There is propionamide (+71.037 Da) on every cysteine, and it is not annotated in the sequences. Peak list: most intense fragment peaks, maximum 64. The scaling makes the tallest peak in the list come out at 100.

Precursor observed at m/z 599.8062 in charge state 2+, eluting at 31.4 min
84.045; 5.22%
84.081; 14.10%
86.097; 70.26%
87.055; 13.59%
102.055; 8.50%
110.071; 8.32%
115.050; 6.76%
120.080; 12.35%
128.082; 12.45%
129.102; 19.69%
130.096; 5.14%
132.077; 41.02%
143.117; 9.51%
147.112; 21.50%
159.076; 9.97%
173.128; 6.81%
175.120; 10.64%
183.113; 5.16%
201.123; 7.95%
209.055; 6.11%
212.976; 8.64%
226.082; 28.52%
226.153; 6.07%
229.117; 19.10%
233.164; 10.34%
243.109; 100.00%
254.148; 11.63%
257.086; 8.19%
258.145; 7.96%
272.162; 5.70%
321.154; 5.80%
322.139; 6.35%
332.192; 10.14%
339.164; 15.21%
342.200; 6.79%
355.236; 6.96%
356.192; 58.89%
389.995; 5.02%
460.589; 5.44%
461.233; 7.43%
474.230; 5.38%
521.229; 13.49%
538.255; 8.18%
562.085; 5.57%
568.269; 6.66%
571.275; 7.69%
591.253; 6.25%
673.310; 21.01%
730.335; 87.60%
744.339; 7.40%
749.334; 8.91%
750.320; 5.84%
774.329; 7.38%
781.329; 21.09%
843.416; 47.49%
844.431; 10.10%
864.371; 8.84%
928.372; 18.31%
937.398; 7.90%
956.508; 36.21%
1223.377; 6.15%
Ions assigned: 243.109 -> b2 | 730.335 -> y7 | 86.097 -> Imm-L/I | 356.192 -> b3 | 843.416 -> y8 | 956.508 -> y9 | 226.082 -> b2-17 | 147.112 -> y1 | 673.310 -> y6 | 129.102 -> y1-18 | 339.164 -> b3-17 | 84.081 -> Imm-K-17 | 87.055 -> a1 | 332.192 -> y3 | 102.055 -> Imm-E | 201.123 -> y2-17 | 461.233 -> y4 | 355.236 -> int(QLL) | 84.045 -> Imm-E-18
Best match: NQLLGPDENAK [99%]
Modified residues: none
Theoretical neutral mass: 1197.5990 Da
Precursor mass error: -0.9 ppm
Intensity explained: 59%
Bonds covered: 7 of 10
Precursor neutral mass: 1197.598 Da
Order not fixed by the main ion series: N1-Q2, P6-D7, N9-A10

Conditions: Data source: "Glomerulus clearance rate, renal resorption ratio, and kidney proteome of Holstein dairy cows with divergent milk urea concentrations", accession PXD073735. Taxonomy: Bos taurus. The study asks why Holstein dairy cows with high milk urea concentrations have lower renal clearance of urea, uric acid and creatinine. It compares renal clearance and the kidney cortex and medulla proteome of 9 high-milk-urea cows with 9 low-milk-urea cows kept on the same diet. Cleavage enzyme: trypsin. Mass spectrometer used: Q Exactive HF.